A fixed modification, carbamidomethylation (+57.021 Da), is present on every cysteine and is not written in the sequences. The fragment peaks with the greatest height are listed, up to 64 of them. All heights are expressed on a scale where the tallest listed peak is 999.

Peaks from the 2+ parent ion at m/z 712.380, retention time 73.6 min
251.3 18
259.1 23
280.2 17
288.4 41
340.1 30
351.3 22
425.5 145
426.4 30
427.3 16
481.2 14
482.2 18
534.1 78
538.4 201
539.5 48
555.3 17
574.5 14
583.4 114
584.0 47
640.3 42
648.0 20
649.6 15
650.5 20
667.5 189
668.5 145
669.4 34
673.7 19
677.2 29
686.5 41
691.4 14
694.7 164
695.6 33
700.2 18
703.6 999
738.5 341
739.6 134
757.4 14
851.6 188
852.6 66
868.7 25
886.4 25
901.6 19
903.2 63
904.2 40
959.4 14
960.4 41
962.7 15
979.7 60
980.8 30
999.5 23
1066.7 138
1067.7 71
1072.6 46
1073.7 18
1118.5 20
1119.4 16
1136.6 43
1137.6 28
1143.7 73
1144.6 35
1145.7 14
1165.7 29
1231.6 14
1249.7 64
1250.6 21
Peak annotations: {"prec-H2O²⁺": 703.6, "y6": 738.5, "y4": 538.4, "y5": 667.5, "y7": 851.6, "y3": 425.5, "y9": 1066.7, "y6 isotope": 739.6, "y10²⁺": 583.4, "y9 isotope": 1067.7, "y7 isotope": 852.6, "b11": 1249.7, "y8": 979.7, "y4 isotope": 539.5, "b10": 1136.6, "y2": 288.4, "b6": 686.5, "b3-H2O": 340.1, "y8 isotope": 980.8, "y10": 1165.7, "b10 isotope": 1137.6, "b8": 886.4, "b2": 259.1, "b9": 999.5, "b11 isotope": 1250.6, "b10-H2O": 1118.5, "b10-H2O isotope": 1119.4, "b7": 757.4}
Plausible peptides:
* EEVSQLAELHLR	very strong
Mods: none
Elemental formula: C61H102N18O21
Monoisotopic mass: 1422.7467 Da
Bonds covered: 10 of 11
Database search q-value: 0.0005
Precursor neutral mass: 1422.745 Da
Order not fixed by the main ion series: none

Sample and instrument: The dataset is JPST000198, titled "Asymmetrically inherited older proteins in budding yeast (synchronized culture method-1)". Organism: Saccharomyces cerevisiae. The sample: material: mother cells; treatment: alpha-factor synchronization; time: one cell cycle after G1 release; fraction: fraction 4. Digested with trypsin. The data come from LTQ Orbitrap. Fragments were measured at unit resolution, so match them within 0.5 m/z.